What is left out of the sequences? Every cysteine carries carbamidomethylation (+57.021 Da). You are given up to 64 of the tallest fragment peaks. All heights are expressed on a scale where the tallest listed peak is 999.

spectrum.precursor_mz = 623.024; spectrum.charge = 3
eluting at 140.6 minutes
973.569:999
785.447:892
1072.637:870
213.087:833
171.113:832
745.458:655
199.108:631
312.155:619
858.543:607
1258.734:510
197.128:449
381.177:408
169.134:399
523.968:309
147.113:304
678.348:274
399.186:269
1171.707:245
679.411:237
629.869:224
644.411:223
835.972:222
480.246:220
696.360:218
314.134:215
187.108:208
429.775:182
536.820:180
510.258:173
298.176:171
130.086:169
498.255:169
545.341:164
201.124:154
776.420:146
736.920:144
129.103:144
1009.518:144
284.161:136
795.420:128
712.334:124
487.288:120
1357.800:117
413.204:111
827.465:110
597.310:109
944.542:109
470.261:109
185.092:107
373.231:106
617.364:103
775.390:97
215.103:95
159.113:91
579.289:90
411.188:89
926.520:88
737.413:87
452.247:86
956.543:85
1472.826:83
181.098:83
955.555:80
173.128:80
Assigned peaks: y8+ (973.569); y14++ (785.447); y9+ (1072.637); PD internal (213.087); PT-CO internal (171.113); y6+ (745.458); PT internal (199.108); PDV internal (312.155); y7+ (858.543); y11+ (1258.734); b2+ (197.128); a2+ (169.134); y14+++ (523.968); y1+ (147.113); b7-H2O+ (678.348); PDVS internal (399.186); y10+ (1171.707); y12++ (679.411); y11++ (629.869); y5+ (644.411); y15++ (835.972); b7+ (696.360); TPD internal (314.134); VS internal (187.108); y7++ (429.775); y9++ (536.820); b5+ (510.258); b3+ (298.176); y1-NH3+ (130.086); PDVSV internal (498.255); y4+ (545.341); TV internal (201.124); y13++ (736.920); y1-H2O+ (129.103); b10+ (1009.518); b8+ (795.420); y8++ (487.288); y12+ (1357.800); TPDV internal (413.204); y15-NH3++ (827.465); PD-CO internal (185.092); y6++ (373.231); DV internal (215.103); VS-CO internal (159.113); PTPD internal (411.188); y8-NH3+ (956.543); y13+ (1472.826); PT-H2O internal (181.098); y8-H2O+ (955.555); TV-CO internal (173.128)
Call: VPTPDVSVVDLTVRLEK
Match confidence: 98%
Bonds covered: 13 of 16
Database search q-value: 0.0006
Measured neutral mass: 1866.050 Da
Order not fixed by the main ion series: V1-P2, R14-E16

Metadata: Organisms in this study: Caenorhabditis elegans and Homo sapiens. Cleaved with trypsin. Instrument: Q Exactive HF, HCD.